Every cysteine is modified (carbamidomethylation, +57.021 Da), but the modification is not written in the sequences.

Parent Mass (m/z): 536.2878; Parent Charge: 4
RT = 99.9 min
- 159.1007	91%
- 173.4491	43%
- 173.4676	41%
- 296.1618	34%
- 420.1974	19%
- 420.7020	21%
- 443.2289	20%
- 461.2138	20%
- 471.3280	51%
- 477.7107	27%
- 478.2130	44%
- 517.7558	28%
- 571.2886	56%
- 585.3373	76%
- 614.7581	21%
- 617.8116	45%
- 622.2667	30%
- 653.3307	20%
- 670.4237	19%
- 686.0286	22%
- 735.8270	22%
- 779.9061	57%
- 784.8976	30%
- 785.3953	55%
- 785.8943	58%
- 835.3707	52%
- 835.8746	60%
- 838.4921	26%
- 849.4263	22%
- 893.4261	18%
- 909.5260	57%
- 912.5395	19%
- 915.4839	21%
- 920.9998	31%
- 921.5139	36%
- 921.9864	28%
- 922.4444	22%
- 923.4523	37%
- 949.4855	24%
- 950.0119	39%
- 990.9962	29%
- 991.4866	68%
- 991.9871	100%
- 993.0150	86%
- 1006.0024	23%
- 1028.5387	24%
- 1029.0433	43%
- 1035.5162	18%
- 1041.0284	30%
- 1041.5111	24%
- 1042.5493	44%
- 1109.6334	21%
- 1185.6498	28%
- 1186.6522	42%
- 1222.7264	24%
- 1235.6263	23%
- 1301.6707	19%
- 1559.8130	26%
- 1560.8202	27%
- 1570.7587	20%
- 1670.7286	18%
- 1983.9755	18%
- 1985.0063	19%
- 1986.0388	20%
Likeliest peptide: AASGAPLRPATVLGTMEMGRR
Conf.: probable, 90%
Chemical formula: C89H156N30O27S2 | Calculated monoisotopic mass: 2141.1198 Da | Precursor error: +1.1 ppm | Intensity explained: 28% | Bonds covered: 6 of 20 | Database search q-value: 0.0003 | Species: Mus musculus | Measured neutral mass: 2141.122 Da | Order not fixed by the main ion series: A1-L7, R8-P9, T11-V12, G14-R20
Annotation: 159.1007 = z1 | 461.2138 = z8²⁺ | 517.7558 = z9²⁺ | 585.3373 = c7 | 617.8116 = z11²⁺ | 653.3307 = z12²⁺ | 779.9061 = z14²⁺ | 838.4921 = c9 | 909.5260 = c10 | 993.0150 = c20²⁺ | 1109.6334 = c12 | 1222.7264 = c13 | 1235.6263 = z11+H | 1559.8130 = z14+H | 1560.8202 = z14+H isotope

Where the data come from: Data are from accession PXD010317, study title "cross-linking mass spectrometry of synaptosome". The sample was taken from Mus musculus. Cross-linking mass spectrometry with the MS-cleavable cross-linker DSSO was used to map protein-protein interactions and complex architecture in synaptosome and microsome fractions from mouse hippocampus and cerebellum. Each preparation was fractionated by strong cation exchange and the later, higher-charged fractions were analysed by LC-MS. Sample details: run type: fraction series; strain: C57BL/6; material: cerebellum; extract: synaptosome fraction; treatment: DSSO cross-linking; fraction: SCX fraction 18. enzyme=trypsin. Measured on LTQ Orbitrap Elite (ETD).